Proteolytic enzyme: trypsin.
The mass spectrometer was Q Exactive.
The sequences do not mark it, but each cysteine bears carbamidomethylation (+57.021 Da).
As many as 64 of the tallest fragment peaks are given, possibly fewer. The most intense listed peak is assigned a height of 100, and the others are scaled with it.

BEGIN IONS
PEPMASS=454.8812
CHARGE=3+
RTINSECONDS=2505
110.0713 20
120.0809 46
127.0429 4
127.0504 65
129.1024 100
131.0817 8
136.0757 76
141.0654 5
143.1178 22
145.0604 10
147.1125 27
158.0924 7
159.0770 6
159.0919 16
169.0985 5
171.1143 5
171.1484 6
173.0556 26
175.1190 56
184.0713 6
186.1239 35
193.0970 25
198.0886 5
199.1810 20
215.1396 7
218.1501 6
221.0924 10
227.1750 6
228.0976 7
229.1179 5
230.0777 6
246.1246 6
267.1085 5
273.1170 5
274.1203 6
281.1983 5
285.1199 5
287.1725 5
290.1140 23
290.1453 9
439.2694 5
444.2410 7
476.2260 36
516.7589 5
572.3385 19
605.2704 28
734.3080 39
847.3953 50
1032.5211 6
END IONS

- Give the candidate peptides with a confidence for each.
  GDGTGKLEEWDR
Confidence in the match: very high
Could also be: none

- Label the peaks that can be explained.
  175.1190 (y1); 290.1453 (y2); 476.2260 (y3); 605.2704 (y4); 734.3080 (y5); 847.3953 (y6); 1032.5211 (y8); 516.7589 (y8++); 173.0556 (b2); 230.0777 (b3); 158.0924 (y1-NH3); 273.1170 (y2-NH3); 145.0604 (a2); 287.1725 (int. TGK); 159.0919 (immonium W)

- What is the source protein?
  Linoleate 9S-lipoxygenase B (LOX1.2, P38416), residues 184 to 195 (shared; other genes: 5).

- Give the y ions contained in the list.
  y1, y2, y3, y4, y5, y6 and y8.

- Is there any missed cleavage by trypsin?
  1: after K6.

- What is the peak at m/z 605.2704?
  The m/z 605.2704 peak is y4, meaning the last 4 residues (EWDR), charge 1+.